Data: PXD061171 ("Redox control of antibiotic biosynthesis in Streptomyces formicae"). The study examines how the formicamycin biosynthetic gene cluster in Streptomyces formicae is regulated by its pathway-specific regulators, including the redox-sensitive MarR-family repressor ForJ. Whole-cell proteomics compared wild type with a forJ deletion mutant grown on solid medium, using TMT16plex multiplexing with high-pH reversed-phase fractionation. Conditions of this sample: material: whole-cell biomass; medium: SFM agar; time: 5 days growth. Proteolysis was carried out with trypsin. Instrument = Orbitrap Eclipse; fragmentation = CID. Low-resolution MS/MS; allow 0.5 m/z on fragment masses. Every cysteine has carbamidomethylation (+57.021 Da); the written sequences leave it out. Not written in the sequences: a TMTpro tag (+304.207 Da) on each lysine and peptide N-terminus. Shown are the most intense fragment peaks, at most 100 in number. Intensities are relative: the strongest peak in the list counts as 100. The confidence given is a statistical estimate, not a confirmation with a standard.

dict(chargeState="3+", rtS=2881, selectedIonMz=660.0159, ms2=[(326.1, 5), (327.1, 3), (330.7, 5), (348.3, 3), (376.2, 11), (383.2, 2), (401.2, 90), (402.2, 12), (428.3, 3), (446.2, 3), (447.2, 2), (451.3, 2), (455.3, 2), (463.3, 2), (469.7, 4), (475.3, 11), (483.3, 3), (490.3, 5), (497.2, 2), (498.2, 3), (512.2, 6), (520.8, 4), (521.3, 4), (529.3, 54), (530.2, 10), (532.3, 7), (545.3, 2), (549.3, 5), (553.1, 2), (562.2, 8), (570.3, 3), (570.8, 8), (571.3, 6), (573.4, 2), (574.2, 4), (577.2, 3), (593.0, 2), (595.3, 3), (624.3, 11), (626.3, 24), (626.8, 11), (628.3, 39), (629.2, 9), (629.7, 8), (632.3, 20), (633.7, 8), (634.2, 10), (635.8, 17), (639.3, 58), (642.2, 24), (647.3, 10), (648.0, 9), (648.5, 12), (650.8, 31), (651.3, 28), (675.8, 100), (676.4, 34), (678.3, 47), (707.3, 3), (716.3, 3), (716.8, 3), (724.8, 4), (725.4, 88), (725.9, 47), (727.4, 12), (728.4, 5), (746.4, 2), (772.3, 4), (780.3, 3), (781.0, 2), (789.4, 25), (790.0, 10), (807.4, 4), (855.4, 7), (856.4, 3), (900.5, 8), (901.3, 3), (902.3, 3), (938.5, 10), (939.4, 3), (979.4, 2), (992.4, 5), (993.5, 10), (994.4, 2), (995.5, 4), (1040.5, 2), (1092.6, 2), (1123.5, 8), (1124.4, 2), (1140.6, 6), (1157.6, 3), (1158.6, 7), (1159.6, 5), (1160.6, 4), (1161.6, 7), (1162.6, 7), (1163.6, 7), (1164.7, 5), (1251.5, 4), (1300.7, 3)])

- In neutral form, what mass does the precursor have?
  With 1.00728 as the proton mass, (m/z − 1.00728) × 3 = 1977.026 Da.

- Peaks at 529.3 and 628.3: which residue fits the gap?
  The separation is 99.0, consistent with valine (V) at residue mass 99.1.

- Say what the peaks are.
  675.8,b10^2
401.2,y3
725.4,b11^2
529.3,y4
678.3,b4
628.3,y5
650.8,y11^2
789.4,b12^2
626.3,b9^2
727.4,y6
402.2,y3 M+1
530.2,y4 M+1
938.5,b6
629.2,y5 M+1
562.2,b8^2
1123.5,b8
855.4,y7
549.3,a3
490.3,b2
728.4,y6 M+1
995.5,b7
520.8,y9^2
939.4,b6 M+1
428.3,y7^2
498.2,b7^2
1300.7,y11
856.4,y7 M+1
577.2,b3
1040.5,y9
1124.4,b8 M+1

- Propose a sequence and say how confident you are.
  GQSTPYGQQVVQPER
Conf.: almost certain, 99%

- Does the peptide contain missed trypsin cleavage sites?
  Zero.

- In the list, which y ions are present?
  y3, y4, y5, y6, y7, y9 and y11.

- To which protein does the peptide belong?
  Xanthine dehydrogenase, molybdenum binding subunit (KY5_8100c, A0A291QNE6), residues 389 to 403.